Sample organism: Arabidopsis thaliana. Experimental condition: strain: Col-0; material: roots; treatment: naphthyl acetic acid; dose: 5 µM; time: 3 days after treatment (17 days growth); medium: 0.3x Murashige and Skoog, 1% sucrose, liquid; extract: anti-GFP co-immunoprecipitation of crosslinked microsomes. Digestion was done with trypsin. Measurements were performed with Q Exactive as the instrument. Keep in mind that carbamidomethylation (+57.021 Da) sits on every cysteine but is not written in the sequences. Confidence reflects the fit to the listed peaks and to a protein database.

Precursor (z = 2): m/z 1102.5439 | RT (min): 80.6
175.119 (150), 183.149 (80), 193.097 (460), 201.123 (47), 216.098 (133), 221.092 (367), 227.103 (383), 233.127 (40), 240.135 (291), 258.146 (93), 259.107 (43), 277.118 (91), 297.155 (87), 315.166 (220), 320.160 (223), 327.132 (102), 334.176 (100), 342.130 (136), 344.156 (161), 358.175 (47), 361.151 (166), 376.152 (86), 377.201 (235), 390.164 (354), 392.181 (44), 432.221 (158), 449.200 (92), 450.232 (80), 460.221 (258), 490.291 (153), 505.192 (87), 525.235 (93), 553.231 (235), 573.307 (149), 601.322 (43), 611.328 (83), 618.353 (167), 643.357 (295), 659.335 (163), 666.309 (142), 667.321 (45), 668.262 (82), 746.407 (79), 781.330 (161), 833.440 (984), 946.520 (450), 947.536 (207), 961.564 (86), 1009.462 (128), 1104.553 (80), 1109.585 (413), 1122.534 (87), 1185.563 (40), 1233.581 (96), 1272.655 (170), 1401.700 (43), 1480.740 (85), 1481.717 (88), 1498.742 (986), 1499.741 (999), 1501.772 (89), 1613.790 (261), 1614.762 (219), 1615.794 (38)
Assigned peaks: 377.201 y3, 490.291 y4, 618.353 y5, 746.407 y6, 833.440 y7, 946.520 y8, 1109.585 y9, 1272.655 y10, 1401.700 y11, 1498.742 y12, 1613.790 y13, 258.146 b3, 315.166 b4, 601.322 y5-17, 1480.740 y12-18, 1481.717 y12-17, 240.135 b3-18, 297.155 b4-18, 460.221 b5-18, 573.307 b6-18, 193.097 internal GY-28, 201.123 internal TV, 216.098 internal SQ, 221.092 internal GY, 227.103 internal PE, 320.160 internal VGY, 334.176 internal GYL, 342.130 internal DPE, 344.156 internal SQQ, 392.181 internal YLD, 505.192 internal DPEY, 553.231 internal PEYY, 1499.741 y12 13C
Peptide call: GTVGYLDPEYYISQQLTEK, probability 99%
Modified residues: none
Calculated mass: 2203.0685 Da
Share of listed intensity explained: 70%
Backbone bonds with an ion: 13 of 18
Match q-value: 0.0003
Observed mass: 2203.073 Da
Stretches of unproven order: G1-V3, Y5-L6, T17-K19